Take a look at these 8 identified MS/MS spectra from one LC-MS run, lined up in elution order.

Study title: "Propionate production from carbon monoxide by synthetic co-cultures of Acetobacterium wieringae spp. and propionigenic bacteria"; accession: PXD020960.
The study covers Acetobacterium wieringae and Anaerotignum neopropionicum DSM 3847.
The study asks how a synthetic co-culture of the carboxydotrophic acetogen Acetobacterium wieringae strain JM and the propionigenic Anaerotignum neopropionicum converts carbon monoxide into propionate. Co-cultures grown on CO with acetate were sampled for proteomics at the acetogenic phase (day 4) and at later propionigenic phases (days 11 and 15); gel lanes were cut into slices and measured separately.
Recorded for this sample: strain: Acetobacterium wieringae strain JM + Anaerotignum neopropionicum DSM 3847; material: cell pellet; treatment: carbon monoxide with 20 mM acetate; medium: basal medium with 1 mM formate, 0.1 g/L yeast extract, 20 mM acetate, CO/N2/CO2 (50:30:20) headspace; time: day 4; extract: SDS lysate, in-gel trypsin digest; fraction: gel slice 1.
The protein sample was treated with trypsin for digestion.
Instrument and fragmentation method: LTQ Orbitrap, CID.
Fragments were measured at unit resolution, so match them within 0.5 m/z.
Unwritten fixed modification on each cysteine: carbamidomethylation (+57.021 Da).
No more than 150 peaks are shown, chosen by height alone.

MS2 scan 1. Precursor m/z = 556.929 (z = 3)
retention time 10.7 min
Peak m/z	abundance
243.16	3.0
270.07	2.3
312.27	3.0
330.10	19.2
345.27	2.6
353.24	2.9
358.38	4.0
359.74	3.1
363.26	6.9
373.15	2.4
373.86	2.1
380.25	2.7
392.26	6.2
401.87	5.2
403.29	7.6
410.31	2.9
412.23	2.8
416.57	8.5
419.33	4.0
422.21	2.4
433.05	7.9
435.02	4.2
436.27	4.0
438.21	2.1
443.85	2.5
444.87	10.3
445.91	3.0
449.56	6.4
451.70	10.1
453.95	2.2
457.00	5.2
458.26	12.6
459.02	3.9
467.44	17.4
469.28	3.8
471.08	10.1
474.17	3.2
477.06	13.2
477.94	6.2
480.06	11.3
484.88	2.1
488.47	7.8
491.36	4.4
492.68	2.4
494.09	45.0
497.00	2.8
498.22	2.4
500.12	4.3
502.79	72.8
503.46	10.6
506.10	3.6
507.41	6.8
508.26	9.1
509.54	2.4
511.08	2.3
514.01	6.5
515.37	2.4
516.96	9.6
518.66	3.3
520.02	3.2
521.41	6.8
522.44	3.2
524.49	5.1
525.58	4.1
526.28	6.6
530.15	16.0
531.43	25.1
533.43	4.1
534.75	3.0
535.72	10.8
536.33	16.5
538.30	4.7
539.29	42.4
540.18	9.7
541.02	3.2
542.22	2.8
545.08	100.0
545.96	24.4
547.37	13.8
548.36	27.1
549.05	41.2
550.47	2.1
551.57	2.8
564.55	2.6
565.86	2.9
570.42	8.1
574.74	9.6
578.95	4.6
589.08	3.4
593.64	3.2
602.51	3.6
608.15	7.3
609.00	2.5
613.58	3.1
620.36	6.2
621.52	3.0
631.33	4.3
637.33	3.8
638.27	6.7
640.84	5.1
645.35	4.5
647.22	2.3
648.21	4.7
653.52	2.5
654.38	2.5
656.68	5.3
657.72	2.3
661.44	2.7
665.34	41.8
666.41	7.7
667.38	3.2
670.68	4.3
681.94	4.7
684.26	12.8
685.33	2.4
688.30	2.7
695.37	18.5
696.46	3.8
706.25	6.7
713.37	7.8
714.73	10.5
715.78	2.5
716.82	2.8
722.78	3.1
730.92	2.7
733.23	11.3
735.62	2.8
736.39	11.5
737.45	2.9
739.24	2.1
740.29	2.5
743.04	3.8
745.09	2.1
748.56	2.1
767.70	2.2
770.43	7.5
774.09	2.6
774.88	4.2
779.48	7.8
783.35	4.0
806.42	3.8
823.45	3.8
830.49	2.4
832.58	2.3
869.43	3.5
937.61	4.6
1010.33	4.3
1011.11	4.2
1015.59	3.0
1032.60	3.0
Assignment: AHHGDIGGSTAGSYNPK
Reliability: confident, 99%
Competing matches: none
Marked peaks: b9 2+ (416.57) | b10-H2O 2+ (458.26) | b10 2+ (467.44) | b11 2+ (502.79) | b12 2+ (531.43) | b13 2+ (574.74) | b6 (631.33) | y6 (665.34) | y6 M+1 (666.41) | b7 (688.30) | y7 (736.39) | y7 M+1 (737.45)

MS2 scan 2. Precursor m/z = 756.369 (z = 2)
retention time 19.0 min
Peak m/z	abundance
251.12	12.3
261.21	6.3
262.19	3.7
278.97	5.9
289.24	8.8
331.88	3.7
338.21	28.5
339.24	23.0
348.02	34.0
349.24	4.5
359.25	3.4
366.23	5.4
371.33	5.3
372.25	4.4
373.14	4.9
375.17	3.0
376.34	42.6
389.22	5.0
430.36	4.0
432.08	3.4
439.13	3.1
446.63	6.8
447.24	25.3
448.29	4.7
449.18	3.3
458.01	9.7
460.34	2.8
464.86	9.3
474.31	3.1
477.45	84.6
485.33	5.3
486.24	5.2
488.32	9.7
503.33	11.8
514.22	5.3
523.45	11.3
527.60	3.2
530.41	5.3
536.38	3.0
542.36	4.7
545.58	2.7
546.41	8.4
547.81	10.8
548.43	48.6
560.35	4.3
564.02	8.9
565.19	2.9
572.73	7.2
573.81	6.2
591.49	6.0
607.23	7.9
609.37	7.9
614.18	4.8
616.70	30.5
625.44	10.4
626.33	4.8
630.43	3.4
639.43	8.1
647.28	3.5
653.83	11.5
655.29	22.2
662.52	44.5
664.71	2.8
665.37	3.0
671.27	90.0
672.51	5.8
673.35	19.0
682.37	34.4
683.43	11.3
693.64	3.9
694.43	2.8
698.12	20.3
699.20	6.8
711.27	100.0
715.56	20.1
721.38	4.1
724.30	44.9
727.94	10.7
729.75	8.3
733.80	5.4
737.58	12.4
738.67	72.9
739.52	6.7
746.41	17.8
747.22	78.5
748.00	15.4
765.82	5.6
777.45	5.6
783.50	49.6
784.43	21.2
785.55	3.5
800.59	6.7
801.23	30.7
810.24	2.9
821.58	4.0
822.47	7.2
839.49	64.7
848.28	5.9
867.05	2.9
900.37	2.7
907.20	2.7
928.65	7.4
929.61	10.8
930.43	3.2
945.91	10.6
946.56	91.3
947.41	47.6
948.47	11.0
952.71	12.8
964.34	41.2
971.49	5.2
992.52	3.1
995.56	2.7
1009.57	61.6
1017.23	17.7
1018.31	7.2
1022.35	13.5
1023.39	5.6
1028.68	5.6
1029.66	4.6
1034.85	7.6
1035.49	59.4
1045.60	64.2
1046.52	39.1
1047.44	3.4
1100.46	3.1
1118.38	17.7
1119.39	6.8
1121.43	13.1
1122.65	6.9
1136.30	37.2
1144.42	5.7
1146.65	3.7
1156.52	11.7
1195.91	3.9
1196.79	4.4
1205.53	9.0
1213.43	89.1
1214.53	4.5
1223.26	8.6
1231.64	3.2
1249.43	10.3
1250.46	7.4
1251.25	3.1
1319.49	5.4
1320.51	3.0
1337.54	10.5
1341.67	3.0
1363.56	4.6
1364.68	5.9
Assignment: GIQGM[+15.9949]GLQYATSNR
Reliability: confident, 99%
Competing matches: none
Marked peaks: y2 (289.24) | b4-H2O (338.21) | y3 (376.34) | b5-H2O (485.33) | b5 (503.33) | b6-H2O (542.36) | y5 (548.43) | b6 (560.35) | b7-H2O (655.29) | y12 2+ (671.27) | b7 (673.35) | y6 (711.27) | y13 2+ (727.94) | precursor-H2O 2+ (747.22) | b8 (801.23) | y7 (839.49) | y8 (952.71) | b9 (964.34) | y9-NH3 (992.52) | y9 (1009.57) | b10 (1035.49) | b11 (1136.30) | y10 (1156.52) | b12-H2O (1205.53) | y11 (1213.43) | y11 M+1 (1214.53) | b13 (1337.54) | y12 (1341.67)

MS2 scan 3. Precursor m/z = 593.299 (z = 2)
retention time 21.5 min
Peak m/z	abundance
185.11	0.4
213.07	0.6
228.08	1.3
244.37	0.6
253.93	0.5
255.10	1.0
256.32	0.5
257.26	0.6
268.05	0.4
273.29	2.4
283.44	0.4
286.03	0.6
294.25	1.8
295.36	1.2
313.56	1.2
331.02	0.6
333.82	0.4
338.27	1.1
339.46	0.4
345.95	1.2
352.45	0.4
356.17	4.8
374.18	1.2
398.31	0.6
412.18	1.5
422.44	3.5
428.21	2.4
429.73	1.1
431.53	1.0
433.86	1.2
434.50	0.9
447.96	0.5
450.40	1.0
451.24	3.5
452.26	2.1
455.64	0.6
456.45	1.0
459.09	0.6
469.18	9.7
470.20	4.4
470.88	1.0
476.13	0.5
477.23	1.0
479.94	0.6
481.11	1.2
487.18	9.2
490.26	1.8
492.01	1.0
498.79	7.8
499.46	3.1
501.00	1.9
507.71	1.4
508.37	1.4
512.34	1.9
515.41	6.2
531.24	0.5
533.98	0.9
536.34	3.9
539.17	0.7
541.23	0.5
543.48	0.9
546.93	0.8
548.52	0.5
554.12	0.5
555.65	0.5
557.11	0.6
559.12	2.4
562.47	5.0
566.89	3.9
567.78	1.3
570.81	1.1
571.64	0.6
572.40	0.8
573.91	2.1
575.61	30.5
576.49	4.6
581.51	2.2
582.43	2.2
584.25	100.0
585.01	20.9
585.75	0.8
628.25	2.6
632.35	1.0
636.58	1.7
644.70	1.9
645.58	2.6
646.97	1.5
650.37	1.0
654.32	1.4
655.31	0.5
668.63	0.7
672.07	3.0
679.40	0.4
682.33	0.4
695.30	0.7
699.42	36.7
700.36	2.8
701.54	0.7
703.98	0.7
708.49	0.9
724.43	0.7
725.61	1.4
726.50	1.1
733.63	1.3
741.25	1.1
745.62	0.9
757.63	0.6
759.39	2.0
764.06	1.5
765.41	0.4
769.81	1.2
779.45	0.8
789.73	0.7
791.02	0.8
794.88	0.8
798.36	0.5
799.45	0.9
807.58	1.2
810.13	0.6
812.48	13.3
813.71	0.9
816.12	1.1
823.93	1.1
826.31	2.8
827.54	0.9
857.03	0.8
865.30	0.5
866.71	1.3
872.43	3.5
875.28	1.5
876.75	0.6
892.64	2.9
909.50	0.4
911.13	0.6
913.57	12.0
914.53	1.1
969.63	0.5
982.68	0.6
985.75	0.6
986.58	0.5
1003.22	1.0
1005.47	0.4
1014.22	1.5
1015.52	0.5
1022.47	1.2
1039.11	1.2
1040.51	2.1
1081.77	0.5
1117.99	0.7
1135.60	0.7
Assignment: GNTTIYNGAFK
Reliability: confident, 99%
Competing matches: none
Marked peaks: b3 (273.29) | b4-H2O (356.17) | y4 (422.44) | b5-H2O (469.18) | b5 (487.18) | y9-H2O 2+ (498.79) | y5 (536.34) | precursor-H2O 2+ (584.25) | y6 (699.42) | y6 M+1 (700.36) | y7 (812.48) | y8 (913.57) | y8 M+1 (914.53)

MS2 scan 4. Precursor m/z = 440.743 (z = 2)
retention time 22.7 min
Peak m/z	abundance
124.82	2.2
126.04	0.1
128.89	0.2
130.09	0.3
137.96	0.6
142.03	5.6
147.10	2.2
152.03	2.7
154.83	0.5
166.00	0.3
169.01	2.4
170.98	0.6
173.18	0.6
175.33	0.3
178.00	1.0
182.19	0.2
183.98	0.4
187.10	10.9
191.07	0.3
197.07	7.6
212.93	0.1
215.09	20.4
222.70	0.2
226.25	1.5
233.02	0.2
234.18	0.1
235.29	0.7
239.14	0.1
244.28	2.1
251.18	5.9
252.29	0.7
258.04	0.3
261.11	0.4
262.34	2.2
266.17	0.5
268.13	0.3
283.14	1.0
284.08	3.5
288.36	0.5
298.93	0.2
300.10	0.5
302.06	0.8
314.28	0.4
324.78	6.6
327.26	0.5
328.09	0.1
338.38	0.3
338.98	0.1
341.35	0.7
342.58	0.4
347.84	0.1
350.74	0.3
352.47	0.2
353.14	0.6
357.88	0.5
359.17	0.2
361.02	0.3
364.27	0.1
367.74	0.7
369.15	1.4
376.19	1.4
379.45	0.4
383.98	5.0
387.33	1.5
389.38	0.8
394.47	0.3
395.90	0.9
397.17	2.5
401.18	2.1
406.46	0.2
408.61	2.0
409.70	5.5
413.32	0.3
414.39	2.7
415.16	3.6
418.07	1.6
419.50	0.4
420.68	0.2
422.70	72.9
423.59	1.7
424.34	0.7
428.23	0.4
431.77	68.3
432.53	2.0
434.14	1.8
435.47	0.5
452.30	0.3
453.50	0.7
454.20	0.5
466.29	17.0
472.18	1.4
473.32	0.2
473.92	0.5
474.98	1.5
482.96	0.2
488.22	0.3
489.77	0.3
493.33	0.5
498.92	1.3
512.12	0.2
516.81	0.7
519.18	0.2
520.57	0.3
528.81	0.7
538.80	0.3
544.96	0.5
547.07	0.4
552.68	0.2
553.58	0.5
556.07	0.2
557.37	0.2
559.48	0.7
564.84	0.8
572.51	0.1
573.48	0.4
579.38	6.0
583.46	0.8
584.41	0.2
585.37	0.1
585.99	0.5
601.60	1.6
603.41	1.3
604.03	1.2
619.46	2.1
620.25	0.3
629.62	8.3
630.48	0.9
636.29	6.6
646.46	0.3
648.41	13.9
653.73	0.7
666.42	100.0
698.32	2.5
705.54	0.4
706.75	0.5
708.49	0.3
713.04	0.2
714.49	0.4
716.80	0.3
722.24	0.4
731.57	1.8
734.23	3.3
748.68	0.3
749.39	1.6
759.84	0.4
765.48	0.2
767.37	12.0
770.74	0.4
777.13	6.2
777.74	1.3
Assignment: LTSLGFDK
Reliability: confident, 99%
Competing matches: none
Marked peaks: y1 (147.10) | a2 (187.10) | b2-H2O (197.07) | b2 (215.09) | y2-H2O (244.28) | y2 (262.34) | b3-H2O (284.08) | b4-H2O (397.17) | b4 (415.16) | precursor-H2O 2+ (431.77) | y4 (466.29) | y5 (579.38) | b6 (619.46) | y6-H2O (648.41) | y6 (666.42) | b7 (734.23) | y7 (767.37)

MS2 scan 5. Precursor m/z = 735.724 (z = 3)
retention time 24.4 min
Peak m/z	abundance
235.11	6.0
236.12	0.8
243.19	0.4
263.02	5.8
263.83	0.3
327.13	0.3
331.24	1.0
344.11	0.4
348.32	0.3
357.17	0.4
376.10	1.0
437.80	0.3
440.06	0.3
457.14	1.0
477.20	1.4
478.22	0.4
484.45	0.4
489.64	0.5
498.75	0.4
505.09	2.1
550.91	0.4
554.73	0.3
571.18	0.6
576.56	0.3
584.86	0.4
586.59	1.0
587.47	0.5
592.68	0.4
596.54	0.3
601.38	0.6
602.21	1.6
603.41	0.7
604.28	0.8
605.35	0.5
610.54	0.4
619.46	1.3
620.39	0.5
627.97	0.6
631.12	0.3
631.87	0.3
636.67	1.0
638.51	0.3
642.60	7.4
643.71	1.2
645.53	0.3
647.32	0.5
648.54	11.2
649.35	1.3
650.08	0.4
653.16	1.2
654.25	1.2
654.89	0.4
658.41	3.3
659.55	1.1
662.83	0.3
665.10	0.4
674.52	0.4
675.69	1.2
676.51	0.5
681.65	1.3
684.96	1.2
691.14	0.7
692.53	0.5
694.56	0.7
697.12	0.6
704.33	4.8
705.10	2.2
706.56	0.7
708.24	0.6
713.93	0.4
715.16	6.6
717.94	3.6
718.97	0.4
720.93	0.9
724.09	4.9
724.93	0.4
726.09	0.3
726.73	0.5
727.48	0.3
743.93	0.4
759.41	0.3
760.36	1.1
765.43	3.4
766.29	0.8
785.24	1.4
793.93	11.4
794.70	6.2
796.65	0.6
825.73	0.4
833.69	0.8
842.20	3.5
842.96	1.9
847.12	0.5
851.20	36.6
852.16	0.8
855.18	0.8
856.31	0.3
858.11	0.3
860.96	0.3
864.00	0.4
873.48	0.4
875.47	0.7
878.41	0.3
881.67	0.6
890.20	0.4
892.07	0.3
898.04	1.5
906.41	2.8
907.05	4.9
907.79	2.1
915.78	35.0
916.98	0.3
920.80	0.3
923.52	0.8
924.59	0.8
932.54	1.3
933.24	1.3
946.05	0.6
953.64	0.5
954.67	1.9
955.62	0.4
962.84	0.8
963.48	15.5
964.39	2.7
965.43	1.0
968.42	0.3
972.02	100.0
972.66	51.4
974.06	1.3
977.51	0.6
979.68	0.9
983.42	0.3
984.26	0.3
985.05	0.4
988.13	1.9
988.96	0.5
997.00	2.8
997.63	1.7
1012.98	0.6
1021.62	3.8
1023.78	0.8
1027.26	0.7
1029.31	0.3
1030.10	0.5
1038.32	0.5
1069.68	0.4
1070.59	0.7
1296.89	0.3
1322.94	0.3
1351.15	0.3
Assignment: YVLENGTINTNLNNKEQLK
Reliability: probable, 90%
Competing matches: none
Marked peaks: a2 (235.11) | b2 (263.02) | y17 3+ (648.54) | b13 2+ (724.09) | y13 2+ (765.43) | y14 2+ (793.93) | y15 2+ (851.20) | y16-H2O 2+ (906.41) | y16 2+ (915.78) | y17-NH3 2+ or y17-H2O 2+ (963.48) | y17 2+ (972.02)

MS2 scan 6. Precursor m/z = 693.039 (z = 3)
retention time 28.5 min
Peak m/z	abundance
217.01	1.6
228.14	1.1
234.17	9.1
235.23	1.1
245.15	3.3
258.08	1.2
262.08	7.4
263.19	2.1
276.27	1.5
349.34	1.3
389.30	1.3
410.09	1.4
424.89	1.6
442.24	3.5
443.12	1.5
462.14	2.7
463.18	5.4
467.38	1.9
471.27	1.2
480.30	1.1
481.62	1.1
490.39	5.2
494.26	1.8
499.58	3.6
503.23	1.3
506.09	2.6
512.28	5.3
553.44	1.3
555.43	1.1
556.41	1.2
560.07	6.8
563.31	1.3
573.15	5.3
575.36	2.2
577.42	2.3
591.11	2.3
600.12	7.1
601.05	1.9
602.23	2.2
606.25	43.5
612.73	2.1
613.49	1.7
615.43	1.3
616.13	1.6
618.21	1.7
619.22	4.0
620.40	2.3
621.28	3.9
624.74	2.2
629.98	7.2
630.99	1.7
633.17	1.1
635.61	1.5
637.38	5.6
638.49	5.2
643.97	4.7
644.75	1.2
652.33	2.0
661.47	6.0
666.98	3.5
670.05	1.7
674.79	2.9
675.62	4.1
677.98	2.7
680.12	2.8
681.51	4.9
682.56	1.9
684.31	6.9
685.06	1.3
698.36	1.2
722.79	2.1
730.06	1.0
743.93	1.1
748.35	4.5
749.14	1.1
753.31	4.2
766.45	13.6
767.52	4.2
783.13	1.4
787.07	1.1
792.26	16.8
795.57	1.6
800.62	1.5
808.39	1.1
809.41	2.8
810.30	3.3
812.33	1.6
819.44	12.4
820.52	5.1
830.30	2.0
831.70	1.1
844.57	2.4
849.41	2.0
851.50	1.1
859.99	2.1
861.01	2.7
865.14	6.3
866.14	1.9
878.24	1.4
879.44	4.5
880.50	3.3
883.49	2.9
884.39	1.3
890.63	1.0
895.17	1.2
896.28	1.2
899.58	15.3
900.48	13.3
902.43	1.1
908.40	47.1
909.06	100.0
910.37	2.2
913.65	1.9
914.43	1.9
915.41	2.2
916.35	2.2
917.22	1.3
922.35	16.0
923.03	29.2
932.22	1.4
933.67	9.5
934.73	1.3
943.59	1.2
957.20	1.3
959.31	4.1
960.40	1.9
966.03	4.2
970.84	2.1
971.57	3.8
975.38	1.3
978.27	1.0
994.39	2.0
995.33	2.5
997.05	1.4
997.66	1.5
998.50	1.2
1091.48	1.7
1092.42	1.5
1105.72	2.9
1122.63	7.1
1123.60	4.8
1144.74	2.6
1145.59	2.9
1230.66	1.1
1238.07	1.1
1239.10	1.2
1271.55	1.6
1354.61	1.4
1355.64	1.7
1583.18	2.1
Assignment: FNPTLKEEGKNPFILDSK
Reliability: confident, 99%
Competing matches: none
Marked peaks: y2 (234.17) | b2-NH3 (245.15) | b2 (262.08) | b4-H2O (442.24) | y4 (462.14) | y5 (575.36) | y16 3+ (606.25) | b11 2+ (629.98) | b6-NH3 (684.31) | y14 2+ (809.41) | y7 (819.44) | y7 M+1 (820.52) | y15 2+ (859.99) | b15 2+ (865.14) | y16-H2O 2+ (899.58) | y16 2+ (908.40) | b16 2+ (922.35) | y8 (933.67) | y8 M+1 (934.73)

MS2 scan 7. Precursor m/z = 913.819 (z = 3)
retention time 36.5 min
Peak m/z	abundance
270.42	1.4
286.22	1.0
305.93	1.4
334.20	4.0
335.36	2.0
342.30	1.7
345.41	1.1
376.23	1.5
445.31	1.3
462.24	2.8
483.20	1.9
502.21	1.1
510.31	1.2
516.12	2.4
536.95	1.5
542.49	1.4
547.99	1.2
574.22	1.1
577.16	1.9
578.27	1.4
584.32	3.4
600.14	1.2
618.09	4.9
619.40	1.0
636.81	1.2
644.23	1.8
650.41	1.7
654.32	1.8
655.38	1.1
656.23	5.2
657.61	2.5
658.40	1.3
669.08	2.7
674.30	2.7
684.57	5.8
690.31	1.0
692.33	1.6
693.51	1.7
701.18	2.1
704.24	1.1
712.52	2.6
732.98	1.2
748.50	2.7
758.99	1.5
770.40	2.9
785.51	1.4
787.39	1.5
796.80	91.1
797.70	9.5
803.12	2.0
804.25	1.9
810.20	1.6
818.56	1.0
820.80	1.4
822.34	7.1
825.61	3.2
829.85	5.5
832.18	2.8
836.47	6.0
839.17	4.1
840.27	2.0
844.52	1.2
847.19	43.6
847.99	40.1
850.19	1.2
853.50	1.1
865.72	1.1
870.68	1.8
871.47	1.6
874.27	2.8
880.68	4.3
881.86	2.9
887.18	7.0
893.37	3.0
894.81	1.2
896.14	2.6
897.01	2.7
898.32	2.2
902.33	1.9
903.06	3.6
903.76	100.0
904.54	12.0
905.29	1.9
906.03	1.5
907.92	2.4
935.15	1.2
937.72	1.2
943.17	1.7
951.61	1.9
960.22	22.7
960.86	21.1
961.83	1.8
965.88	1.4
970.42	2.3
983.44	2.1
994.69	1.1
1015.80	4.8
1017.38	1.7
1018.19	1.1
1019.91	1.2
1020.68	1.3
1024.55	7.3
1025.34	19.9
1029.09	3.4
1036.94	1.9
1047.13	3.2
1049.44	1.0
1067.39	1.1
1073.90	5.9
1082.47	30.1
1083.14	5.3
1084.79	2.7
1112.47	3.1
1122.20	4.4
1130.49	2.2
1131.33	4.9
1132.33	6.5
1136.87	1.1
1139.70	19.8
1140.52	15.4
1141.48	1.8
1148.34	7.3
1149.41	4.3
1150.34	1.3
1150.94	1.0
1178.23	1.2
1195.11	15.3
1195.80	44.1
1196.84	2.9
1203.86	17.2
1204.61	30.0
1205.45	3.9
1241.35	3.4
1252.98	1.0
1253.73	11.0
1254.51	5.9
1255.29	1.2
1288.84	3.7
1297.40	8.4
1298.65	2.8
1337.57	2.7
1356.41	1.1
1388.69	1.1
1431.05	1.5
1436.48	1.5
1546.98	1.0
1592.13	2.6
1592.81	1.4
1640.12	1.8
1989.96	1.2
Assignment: M[+15.9949]SVQDDEILTPQGLINTRPVNAALK
Reliability: confident, 99%
Competing matches: none
Marked peaks: b3 (334.20) | b4 (462.24) | y5 (516.12) | b6-H2O (674.30) | y7 (712.52) | y15 2+ (796.80) | y16 2+ (847.19) | y17 2+ (903.76) | precursor-H2O 3+ (907.92) | y18 2+ (960.22) | y19 2+ (1024.55) | y20 2+ (1082.47) | y21 2+ (1139.70) | b10 (1148.34) | b10 M+1 (1149.41) | y22-NH3 2+ or y22-H2O 2+ (1195.11) | y22 2+ (1203.86) | b24 2+ (1297.40)

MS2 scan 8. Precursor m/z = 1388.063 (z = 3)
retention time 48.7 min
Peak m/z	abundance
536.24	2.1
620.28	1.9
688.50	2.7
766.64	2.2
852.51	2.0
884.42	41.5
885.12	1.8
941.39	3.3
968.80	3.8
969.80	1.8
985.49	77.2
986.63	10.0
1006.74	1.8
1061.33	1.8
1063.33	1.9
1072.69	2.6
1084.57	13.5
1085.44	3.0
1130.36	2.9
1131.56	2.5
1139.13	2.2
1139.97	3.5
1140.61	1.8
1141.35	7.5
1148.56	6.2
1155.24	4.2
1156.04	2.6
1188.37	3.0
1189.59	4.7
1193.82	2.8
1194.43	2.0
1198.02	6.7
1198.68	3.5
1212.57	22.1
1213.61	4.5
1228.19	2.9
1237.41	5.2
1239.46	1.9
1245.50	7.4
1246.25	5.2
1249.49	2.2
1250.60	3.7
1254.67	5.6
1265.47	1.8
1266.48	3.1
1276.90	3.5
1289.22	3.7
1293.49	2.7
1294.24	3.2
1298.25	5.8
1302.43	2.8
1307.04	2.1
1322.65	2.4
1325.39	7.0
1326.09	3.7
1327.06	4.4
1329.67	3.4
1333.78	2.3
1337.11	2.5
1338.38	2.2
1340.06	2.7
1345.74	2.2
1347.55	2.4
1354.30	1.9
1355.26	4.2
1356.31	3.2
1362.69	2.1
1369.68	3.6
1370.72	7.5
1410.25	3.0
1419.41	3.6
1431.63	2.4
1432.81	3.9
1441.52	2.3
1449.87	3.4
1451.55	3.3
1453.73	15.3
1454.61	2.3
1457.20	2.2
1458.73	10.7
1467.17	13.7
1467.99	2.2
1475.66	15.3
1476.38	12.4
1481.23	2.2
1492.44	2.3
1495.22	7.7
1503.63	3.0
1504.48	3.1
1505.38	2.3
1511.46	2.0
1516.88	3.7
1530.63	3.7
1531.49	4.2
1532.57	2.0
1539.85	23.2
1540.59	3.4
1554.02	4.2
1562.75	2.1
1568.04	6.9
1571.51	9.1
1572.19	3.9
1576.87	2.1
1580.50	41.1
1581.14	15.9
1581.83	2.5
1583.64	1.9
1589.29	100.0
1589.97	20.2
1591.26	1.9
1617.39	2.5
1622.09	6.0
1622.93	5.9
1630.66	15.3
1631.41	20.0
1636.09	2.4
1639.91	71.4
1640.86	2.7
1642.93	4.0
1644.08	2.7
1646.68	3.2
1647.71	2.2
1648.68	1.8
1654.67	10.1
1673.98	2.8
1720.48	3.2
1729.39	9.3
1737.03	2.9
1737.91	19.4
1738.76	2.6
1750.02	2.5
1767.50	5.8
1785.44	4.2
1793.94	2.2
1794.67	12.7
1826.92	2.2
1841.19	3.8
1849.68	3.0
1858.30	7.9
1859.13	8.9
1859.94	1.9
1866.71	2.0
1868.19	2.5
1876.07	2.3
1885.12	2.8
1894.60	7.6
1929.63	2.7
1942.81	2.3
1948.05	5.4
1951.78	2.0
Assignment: EINVVFNNTVDKTTAETAANYVLSNGALGAVTPVLQADNK
Reliability: probable, 90%
Competing matches: none
Marked peaks: y8 (884.42) | y9 (985.49) | y9 M+1 (986.63) | y10 (1084.57) | y10 M+1 (1085.44) | b22 2+ (1198.02) | y12 (1212.57) | y12 M+1 (1213.61) | y26 2+ (1294.24) | y15 (1453.73) | y15 M+1 (1454.61) | b28-NH3 2+ or b28-H2O 2+ (1467.17) | b28 2+ (1475.66) | b30 2+ (1539.85) | b31-H2O 2+ (1580.50) | b31 2+ (1589.29) | b32-H2O 2+ (1630.66) | b32 2+ (1639.91) | y17 (1654.67) | b34 2+ (1737.91) | b35 2+ (1794.67)